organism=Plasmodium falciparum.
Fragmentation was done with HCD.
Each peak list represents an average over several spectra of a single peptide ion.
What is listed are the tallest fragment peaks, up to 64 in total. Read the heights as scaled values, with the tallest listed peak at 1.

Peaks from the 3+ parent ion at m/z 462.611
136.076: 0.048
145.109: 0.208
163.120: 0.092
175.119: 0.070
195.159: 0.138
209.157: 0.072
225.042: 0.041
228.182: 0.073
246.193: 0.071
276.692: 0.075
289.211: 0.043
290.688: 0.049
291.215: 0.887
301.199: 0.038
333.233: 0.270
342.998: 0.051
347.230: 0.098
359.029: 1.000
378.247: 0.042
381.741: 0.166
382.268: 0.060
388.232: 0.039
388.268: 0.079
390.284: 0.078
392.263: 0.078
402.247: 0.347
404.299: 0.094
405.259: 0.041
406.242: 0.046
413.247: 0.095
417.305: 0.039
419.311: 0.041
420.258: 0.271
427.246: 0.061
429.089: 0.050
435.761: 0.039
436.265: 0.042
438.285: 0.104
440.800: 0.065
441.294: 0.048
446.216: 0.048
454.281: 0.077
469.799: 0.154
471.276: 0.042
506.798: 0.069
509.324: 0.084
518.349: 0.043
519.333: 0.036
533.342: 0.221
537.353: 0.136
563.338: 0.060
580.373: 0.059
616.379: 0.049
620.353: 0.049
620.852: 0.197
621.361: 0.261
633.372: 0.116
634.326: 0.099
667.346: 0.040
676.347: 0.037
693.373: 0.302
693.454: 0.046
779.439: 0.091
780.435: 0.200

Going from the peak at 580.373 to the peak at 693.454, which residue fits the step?
The gap equals 113.081 and corresponds to leucine or isoleucine (L/I), which has a residue mass of 113.084.

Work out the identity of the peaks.
y_1 +K[+144.1021] 291.22
y_2 +E 420.26
y_3 +I 533.34
y_4 +C[+57.0215] 693.37
b_1 +[+144.1021]-K[+144.1021] 417.31
b_1^2+ 209.16
b_2 +Y 580.37
b_2^2+ 290.69
b_3 +I 693.45
b_3^2+ 347.23
b_4^2+ +C[+57.0215] 427.25
y_2-18 402.25
y_4-17 676.35
b_2-17 563.34
Imm-Y 136.08
whole tag 145.11

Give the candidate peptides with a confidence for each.
[+144.1021]-K[+144.1021]YIC[+57.0215]IEK[+144.1021] - high, 99%

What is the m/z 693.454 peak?
The peak at m/z 693.454 comes from b_3, that is, the first 3 residues (KYI), charge 1+.

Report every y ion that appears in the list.
y1, y2, y3 and y4.

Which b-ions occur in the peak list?
b1, b2, b3 and b4.